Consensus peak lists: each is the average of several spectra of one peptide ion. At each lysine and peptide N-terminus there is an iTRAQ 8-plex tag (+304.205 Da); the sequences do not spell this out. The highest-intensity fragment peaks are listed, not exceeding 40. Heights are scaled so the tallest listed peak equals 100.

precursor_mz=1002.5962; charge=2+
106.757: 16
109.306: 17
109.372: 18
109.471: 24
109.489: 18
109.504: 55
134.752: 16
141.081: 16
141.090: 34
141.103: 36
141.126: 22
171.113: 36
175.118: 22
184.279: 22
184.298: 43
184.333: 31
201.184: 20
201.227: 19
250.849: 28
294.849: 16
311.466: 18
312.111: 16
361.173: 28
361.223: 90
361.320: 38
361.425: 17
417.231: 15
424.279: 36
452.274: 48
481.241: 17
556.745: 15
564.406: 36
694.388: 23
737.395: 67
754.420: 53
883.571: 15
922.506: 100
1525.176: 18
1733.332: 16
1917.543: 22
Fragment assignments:
- y1 +R, 175.118
- y7, 754.420
- y9 +PA, 922.506
- b1 +F, 452.274
- y7-NH3, 737.395
- a1, 424.279
- int. PPSQA, 481.241
Proposed peptide: FPTKPAPPSQAVR
Certainty: probable, 90%
Other candidates: none found
Modifications: only the fixed ones; Chemical formula: C78[13C]14H150N24[15N]2O23; Calculated mass: 2003.1778 Da; Intensity explained: 29%; Bond coverage: 4 of 12; Protein: RGG repeats nuclear RNA binding protein C (RGGC, Q9LVT8); Protein positions: 43-55; Taxon: Arabidopsis thaliana; Order not shown by the fragments: P2-K4, P5-A6, P7-V12

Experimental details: Sample: Arabidopsis thaliana. These are HCD spectra.